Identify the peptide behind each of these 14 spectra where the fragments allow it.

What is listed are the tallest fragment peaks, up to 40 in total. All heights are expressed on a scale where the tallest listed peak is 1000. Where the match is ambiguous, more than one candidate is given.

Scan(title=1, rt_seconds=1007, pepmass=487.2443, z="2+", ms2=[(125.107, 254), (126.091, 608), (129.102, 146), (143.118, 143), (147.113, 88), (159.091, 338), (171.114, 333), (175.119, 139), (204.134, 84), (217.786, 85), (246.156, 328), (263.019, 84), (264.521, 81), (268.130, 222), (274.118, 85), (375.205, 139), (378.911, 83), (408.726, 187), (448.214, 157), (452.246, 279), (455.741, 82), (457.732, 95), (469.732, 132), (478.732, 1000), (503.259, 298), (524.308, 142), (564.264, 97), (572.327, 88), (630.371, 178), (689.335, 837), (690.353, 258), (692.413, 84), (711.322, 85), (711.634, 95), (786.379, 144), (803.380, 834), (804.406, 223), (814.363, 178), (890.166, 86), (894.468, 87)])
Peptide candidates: {"(+42.01)-KNWQEAR": "99%"}
Calculated monoisotopic mass: 972.4777 Da
Protein: Macrophage mannose receptor 1 (MRC1, P22897)
Measured neutral mass: 972.474 Da
Annotated peaks: a1 at 143.12; imm(W) at 159.09; b1 at 171.11; y1 at 175.12; y2 at 246.16; b2-NH3 at 268.13; y3 at 375.21; parent-NH3++ at 478.73; y4 at 503.26; y5 at 689.34; b5-NH3 at 711.32; y6 at 803.38

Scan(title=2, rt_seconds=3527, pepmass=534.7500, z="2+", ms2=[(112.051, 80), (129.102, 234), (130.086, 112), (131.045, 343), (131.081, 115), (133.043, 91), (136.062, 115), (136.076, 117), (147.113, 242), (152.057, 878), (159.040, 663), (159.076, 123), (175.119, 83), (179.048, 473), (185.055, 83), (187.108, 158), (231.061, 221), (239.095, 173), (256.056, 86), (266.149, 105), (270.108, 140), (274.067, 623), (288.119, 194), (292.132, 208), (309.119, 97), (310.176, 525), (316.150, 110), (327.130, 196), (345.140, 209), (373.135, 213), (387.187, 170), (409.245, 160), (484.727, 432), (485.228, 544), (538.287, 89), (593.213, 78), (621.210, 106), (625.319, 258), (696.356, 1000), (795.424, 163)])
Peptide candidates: {"(+43.01)-DDVASEVYK": "99%"}
Calculated monoisotopic mass: 1067.4771 Da
Protein: GPI-anchor transamidase component PIGS (PIGS, Q96S52)
Measured neutral mass: 1067.485 Da
Annotated peaks: y1-H2O at 129.10; y1-NH3 at 130.09; a1 at 131.05; int AS-CO at 131.08; imm(Y) at 136.08; y1 at 147.11; b1 at 159.04; int AS at 159.08; b2-H2O at 256.06; int ASE-H2O at 270.11; b2 at 274.07; int ASE at 288.12; y2 at 310.18; int SEV at 316.15; a3 at 345.14; b3 at 373.14; int VASE at 387.19; y3 at 409.25; y4 at 538.29; y5 at 625.32; y6 at 696.36; y7 at 795.42

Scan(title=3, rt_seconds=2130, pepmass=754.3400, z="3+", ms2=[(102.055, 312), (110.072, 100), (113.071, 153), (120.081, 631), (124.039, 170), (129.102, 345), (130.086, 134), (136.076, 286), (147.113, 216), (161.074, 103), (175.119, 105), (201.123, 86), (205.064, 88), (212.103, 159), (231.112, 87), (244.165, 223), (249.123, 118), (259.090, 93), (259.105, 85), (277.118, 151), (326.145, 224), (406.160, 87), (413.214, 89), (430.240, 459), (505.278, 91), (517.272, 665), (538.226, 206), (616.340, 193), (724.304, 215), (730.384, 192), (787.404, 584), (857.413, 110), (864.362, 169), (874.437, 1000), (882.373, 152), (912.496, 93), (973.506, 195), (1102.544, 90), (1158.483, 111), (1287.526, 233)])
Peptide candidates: {"PNNPDWGTFEEVSGNVSPGTR via the M+1 peak": "90%"}
Calculated monoisotopic mass: 2259.0192 Da
Protein: Fibrinogen alpha chain (FGA, P02671)
Measured neutral mass: 2259.998 Da (M+1 peak)
Annotated peaks: imm(E) at 102.06; imm(F) at 120.08; y1 at 175.12; b2 at 212.10; int TF-H2O at 231.11; int TF at 249.12; int EE at 259.09; int SGN at 259.11; int FE at 277.12; b3 at 326.15; int FEE at 406.16; y4-NH3 at 413.21; y4 at 430.24; y5 at 517.27; b5 at 538.23; y6 at 616.34; b6 at 724.30; y7 at 730.38; y8 at 787.40; y9-NH3 at 857.41; b8-H2O at 864.36; y9 at 874.44; b8 at 882.37; y10 at 973.51; y11 at 1102.54; b10 at 1158.48; b11 at 1287.53

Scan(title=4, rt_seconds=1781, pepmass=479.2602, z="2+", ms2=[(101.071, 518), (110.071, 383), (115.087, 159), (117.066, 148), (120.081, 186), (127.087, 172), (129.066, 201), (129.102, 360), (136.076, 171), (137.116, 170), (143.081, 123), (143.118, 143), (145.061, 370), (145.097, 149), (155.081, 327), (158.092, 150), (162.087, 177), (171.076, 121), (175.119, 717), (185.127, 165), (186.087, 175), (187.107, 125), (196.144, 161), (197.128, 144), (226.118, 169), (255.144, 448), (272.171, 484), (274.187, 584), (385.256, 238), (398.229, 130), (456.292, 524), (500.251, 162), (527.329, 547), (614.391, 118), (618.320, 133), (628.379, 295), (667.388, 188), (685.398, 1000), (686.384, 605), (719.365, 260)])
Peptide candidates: {"SGQGTAALPR": "99%"}
Calculated monoisotopic mass: 956.5039 Da
Protein: TBC1 domain family member 9 (TBC1D9, Q6ZT07)
Measured neutral mass: 956.506 Da
Annotated peaks: imm(Q) at 101.07; int AA-CO at 115.09; a2 at 117.07; int AA at 143.08; b2 at 145.06; y1-NH3 at 158.09; y1 at 175.12; int AL at 185.13; int GQ at 186.09; y2-NH3 at 255.14; y2 at 272.17; y3 at 385.26; y8-H2O++ at 398.23; y4 at 456.29; y5 at 527.33; y6 at 628.38; y7-H2O at 667.39; y7 at 685.40

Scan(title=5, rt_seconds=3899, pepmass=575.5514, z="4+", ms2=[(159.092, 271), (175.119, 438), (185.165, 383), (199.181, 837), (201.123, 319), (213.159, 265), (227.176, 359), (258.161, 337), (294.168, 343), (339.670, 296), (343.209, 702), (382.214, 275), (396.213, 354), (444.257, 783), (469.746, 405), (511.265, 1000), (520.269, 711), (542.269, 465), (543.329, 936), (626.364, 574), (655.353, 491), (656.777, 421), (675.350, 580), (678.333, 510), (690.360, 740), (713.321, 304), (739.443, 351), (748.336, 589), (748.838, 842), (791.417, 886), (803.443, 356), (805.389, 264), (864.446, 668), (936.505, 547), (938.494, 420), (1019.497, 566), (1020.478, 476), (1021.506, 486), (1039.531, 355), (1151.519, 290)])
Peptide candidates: {"RHPETGLFTLQSELM(+15.99)VTPAR": "99%"}
Calculated monoisotopic mass: 2298.1791 Da
Protein: Advanced glycosylation end product-specific receptor (AGER, Q15109)
Measured neutral mass: 2298.176 Da
Annotated peaks: y1 at 175.12; int VT at 201.12; b2 at 294.17; b6++ at 339.67; y3 at 343.21; b7++ at 396.21; y4 at 444.26; b8++ at 469.75; b9-H2O++ at 511.27; y5 at 543.33; y6-CH4SO at 626.36; b12-H2O++ at 675.35; b6 at 678.33; y6 at 690.36; y7-CH4SO at 739.44; b7 at 791.42; y7 at 803.44; b8 at 938.49; b9 at 1039.53

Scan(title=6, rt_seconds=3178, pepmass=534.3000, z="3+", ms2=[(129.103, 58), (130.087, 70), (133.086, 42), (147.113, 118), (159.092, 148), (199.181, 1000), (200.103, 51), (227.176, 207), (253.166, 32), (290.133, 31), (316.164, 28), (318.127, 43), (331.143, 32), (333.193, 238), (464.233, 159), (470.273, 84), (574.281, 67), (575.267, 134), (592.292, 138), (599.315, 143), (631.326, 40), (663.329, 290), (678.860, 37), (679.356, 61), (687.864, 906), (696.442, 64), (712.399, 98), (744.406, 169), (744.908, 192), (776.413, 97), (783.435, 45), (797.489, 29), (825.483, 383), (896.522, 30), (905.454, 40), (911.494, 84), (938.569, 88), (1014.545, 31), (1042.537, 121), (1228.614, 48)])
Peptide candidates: {"LIIRAEELAQMWK": "99%"}
Calculated monoisotopic mass: 1599.8807 Da
Measured neutral mass: 1599.878 Da
Annotated peaks: y1-H2O at 129.10; y1-NH3 at 130.09; y1 at 147.11; imm(W) at 159.09; a2 at 199.18; int AQ at 200.10; b2 at 227.18; int MW-CO at 290.13; y2-NH3 at 316.16; int MW at 318.13; int AQM at 331.14; y2 at 333.19; y3 at 464.23; int IRAE at 470.27; y4-H2O at 574.28; y4-NH3 at 575.27; y4 at 592.29; y10++ at 631.33; y5 at 663.33; y11-H2O++ at 678.86; y11-NH3++ at 679.36; y11++ at 687.86; b6 at 696.44; y12++ at 744.41; y12++ M+1 at 744.91; y6 at 776.41; a7 at 797.49; b7 at 825.48; y7 at 905.45; b8 at 938.57

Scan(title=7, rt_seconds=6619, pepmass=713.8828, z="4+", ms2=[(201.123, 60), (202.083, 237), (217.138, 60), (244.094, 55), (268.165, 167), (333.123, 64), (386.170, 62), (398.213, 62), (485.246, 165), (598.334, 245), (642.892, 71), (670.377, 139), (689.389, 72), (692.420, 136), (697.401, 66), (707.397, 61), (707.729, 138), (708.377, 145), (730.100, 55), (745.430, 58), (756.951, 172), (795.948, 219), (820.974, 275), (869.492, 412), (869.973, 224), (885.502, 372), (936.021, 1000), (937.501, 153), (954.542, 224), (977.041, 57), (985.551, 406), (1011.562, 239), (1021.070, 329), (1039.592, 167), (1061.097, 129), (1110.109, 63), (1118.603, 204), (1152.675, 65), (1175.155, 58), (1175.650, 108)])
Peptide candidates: {"GISNMLDVNGLFTLSHITQLVLSHNK via the M+1 peak": "80%", "GISN(+0.98)MLDVNGLFTLSHITQLVLSHNK": "10%"}
The extra dalton could be deamidation or an isotope peak.
Protein: Ras suppressor protein 1 (RSU1, Q15404)
Measured neutral mass: 2851.502 Da (M+1 peak)
Annotated peaks, assuming the first: int SNM at 333.12; int DVNG at 386.17; y3 at 398.21; y4 at 485.25; y5 at 598.33; y6 at 697.40; y19+++ at 707.73; y13++ at 745.43; y14++ at 795.95; y15++ at 869.49; y17++ at 954.54; y18++ at 1011.56; y9 at 1039.59; y19++ at 1061.10; y20-NH3++ at 1110.11; y20++ at 1118.60; y10 at 1152.68; y21++ at 1175.16; y21++ M+1 at 1175.65

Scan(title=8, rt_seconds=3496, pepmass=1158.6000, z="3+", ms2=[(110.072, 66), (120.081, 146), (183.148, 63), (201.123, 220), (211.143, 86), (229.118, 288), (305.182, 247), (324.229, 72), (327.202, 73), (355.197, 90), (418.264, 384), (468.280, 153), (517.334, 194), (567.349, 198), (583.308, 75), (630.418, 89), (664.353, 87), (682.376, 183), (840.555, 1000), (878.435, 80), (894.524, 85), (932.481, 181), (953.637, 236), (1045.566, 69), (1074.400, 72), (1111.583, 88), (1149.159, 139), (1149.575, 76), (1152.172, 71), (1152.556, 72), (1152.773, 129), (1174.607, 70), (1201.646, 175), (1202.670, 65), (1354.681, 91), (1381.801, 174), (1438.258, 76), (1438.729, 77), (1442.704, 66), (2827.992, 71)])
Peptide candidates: {"DLVPTGVLVTNGDYDQEQFADNQIPLLVIGTK via the M+1 peak": "55%", "DLVPTGVLVTN(+0.98)GDYDQEQFADNQIPLLVIGTK": "25%"}
The extra dalton could be deamidation or an isotope peak.
Protein: Rab-like protein 3 (RABL3, Q5HYI8)
Measured neutral mass: 3472.778 Da (M+1 peak)
Annotated peaks, assuming the first: imm(F) at 120.08; int IP-CO at 183.15; a2 at 201.12; int IP at 211.14; b2 at 229.12; y3 at 305.18; int IPL at 324.23; int VPTG at 355.20; y4 at 418.26; int PTGVL at 468.28; y5 at 517.33; int PTGVLV at 567.35; b6 at 583.31; y6 at 630.42; b7 at 682.38; y8 at 840.56; b9 at 894.52; y9 at 953.64; y13 at 1381.80

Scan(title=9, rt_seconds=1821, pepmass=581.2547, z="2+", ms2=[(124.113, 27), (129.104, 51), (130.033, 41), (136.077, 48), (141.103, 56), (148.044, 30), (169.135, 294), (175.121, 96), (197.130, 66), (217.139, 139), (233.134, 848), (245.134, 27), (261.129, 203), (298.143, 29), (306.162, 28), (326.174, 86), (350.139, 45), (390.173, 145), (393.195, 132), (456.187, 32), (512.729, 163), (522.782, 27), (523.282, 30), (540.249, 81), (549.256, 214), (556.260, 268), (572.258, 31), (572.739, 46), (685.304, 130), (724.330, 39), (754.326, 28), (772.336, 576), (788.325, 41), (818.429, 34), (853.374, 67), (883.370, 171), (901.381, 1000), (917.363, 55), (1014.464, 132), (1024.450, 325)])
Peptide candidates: {"M(+15.99)IESEYSMR": "99%"}
Calculated monoisotopic mass: 1160.4842 Da
Protein: Probable E3 ubiquitin-protein ligase TRIML2 (TRIML2, Q8N7C3)
Measured neutral mass: 1160.495 Da
Annotated peaks: imm(Y) at 136.08; y1 at 175.12; b2-CH4SO at 197.13; a2 at 233.13; b2 at 261.13; y2 at 306.16; b3-CH4SO at 326.17; b3 at 390.17; y3 at 393.20; parent-CH4SO++ at 549.26; y4 at 556.26; parent-NH3++ at 572.74; y5 at 685.30; y6-H2O at 754.33; y6 at 772.34; y7-H2O at 883.37; y7 at 901.38; y8 at 1014.46

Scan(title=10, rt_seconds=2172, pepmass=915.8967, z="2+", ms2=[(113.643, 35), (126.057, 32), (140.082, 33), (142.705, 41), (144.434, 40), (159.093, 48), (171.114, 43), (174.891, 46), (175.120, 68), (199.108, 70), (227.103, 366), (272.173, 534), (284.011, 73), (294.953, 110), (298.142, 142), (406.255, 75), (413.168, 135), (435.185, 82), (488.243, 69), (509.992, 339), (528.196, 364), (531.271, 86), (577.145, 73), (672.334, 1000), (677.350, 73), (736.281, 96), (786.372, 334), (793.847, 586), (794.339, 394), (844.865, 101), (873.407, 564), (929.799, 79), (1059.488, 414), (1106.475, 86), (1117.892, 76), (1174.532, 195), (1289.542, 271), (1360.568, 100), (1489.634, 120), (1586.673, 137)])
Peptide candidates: {"(+42.01)-TTPEADDWSNPSSEPR": "99%"}
Calculated monoisotopic mass: 1829.7704 Da
Protein: [Pyruvate dehydrogenase (acetyl-transferring)] kinase isozyme 3, mitochondrial (PDK3, Q15120)
Measured neutral mass: 1829.779 Da
Annotated peaks: imm(W) at 159.09; int TP-CO at 171.11; y1 at 175.12; int TP at 199.11; b2-H2O at 227.10; y2 at 272.17; int PEA at 298.14; int PEAD at 413.17; y4 at 488.24; int PEADD at 528.20; y6 at 672.33; y7 at 786.37; y14++ at 793.85; y8 at 873.41; y9 at 1059.49; y10 at 1174.53; y11 at 1289.54; y12 at 1360.57; y13 at 1489.63; y14 at 1586.67

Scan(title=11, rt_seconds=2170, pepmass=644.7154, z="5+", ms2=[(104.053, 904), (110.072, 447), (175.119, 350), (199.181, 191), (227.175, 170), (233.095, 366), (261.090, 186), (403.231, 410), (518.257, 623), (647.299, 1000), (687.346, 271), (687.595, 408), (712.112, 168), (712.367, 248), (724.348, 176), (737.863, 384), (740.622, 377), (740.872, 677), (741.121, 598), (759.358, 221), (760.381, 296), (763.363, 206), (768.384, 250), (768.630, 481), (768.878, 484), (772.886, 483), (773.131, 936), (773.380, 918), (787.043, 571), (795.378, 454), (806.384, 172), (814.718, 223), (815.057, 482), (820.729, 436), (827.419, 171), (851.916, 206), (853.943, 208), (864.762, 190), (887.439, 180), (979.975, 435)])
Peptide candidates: {"MEDVHQTLVAHGQALDAGRGGSGATLEDLDR": "90%"}
Calculated monoisotopic mass: 3218.5375 Da
Protein: Breast cancer anti-estrogen resistance protein 1 (BCAR1, P56945)
Measured neutral mass: 3218.541 Da
Annotated peaks: imm(M) at 104.05; imm(H) at 110.07; y1 at 175.12; a2 at 233.10; b2 at 261.09; y3 at 403.23; y4 at 518.26; y5 at 647.30; y15++ at 737.86; b14++ at 759.36; y6 at 760.38; b23+++ at 763.36; b24+++ at 787.04; y16++ at 795.38; b25+++ at 820.73; y25+++ at 827.42; y17++ at 851.92; y18++ at 887.44; y20++ at 979.98

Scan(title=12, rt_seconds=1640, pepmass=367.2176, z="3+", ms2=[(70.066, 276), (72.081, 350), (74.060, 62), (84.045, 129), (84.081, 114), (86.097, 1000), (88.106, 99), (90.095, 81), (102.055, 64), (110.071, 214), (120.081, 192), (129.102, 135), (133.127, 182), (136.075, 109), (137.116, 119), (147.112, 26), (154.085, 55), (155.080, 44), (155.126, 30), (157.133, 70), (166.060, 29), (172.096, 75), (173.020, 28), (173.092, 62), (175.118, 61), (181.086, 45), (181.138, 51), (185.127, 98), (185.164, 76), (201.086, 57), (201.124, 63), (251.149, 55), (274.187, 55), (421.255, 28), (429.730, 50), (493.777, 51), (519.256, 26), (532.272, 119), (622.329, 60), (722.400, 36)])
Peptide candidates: {"IKHVSNFVR": "99%"}
Calculated monoisotopic mass: 1098.6298 Da
Protein: Citron Rho-interacting kinase (CIT, O14578)
Measured neutral mass: 1098.631 Da
Annotated peaks: imm(V) at 72.08; imm(K-NH3) at 84.08; imm(L/I) at 86.10; imm(H) at 110.07; imm(F) at 120.08; y1 at 175.12; y2 at 274.19; y3 at 421.26; y7++ at 429.73; y8++ at 493.78; y5 at 622.33

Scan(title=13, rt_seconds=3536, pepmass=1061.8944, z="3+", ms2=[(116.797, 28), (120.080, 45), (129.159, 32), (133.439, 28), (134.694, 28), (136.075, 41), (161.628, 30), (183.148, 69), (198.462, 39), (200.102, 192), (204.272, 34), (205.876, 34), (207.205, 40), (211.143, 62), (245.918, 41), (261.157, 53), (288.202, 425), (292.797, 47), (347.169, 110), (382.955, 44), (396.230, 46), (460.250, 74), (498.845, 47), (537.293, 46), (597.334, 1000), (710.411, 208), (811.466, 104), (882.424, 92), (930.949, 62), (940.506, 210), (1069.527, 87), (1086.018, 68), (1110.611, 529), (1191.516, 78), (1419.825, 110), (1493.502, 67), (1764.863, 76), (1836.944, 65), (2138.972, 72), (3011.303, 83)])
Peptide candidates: {"AQFLIQEEFNKETGQPLVGIETLPPDLR via the M+1 peak": "90%"}
Calculated monoisotopic mass: 3181.6659 Da
Protein: Ubiquitin carboxyl-terminal hydrolase 25 (USP25, Q9UHP3)
Measured neutral mass: 3182.661 Da (M+1 peak)
Annotated peaks: imm(F) at 120.08; int PL-CO at 183.15; b2 at 200.10; int PL at 211.14; int FL at 261.16; y2 at 288.20; b3 at 347.17; b4 at 460.25; y5 at 597.33; y6 at 710.41; y7 at 811.47; b15++ at 882.42; b16++ at 930.95; y8 at 940.51; y10 at 1110.61; y13 at 1419.83

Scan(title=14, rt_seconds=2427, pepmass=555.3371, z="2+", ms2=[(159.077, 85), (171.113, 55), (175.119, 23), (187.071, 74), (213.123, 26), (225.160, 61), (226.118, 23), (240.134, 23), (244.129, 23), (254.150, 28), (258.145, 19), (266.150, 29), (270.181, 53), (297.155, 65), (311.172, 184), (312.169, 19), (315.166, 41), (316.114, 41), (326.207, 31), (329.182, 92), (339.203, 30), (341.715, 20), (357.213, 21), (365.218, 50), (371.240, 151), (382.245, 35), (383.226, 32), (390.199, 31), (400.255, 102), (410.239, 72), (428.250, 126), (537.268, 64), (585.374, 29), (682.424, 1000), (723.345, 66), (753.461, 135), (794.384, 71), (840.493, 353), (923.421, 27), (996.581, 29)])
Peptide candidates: {"LGVSAPTIPVR": "99%"}
Calculated monoisotopic mass: 1108.6604 Da
Protein: Nuclear protein MDM1 (MDM1, Q8TC05)
Measured neutral mass: 1108.660 Da
Annotated peaks: int SA at 159.08; b2 at 171.11; y1 at 175.12; int GVS-H2O at 226.12; int VSA-H2O at 240.13; int GVS at 244.13; int VSA at 258.15; b3 at 270.18; int GVSA at 315.17; b4-H2O at 339.20; y6++ at 341.72; b4 at 357.21; y3 at 371.24; int APTI at 383.23; a5 at 400.26; b5-H2O at 410.24; b5 at 428.25; y5 at 585.37; y6 at 682.42; y7 at 753.46; y8 at 840.49; y10 at 996.58

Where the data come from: Sample: Homo sapiens. The enzyme used for digestion was trypsin. Spectra were acquired by HCD fragmentation.